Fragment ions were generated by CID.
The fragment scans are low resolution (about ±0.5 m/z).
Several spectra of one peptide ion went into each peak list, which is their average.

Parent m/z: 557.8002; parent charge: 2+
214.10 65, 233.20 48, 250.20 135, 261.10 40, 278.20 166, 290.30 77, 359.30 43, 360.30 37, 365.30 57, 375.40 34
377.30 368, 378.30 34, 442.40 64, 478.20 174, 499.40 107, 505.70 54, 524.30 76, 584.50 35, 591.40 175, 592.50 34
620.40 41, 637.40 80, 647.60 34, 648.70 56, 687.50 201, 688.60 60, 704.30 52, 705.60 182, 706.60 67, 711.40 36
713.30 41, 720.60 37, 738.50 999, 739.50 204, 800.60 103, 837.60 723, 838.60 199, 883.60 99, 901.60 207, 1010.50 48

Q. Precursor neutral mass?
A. A neutral mass of 1113.586 Da follows from (m/z − 1.00728) × 2.

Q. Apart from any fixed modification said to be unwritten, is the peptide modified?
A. No, none.

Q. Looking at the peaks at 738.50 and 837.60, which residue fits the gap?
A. The gap comes to 99.10. The residue that fits is valine (V), residue mass 99.07.

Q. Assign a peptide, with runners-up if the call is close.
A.
  NYVFLPFSK	high

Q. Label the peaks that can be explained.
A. 478.20 y4 | 591.40 y5 | 738.50 y6 | 837.60 y7 | 278.20 b2 | 377.30 b3 | 524.30 b4 | 637.40 b5 | 720.60 y6-H2O | 261.10 b2-NH3 | 359.30 b3-H2O | 620.40 b5-NH3 | 250.20 a2 | 378.30 b3 M+1 | 592.50 y5 M+1 | 739.50 y6 M+1 | 838.60 y7 M+1

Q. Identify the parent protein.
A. U3 small nucleolar RNA-associated protein 20 (utp20, O60055), residues 11 to 19.

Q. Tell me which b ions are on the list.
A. b2, b3, b4 and b5.

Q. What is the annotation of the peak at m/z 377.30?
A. Identity of m/z 377.30: b3 - the first 3 residues (NYV), charge 1+.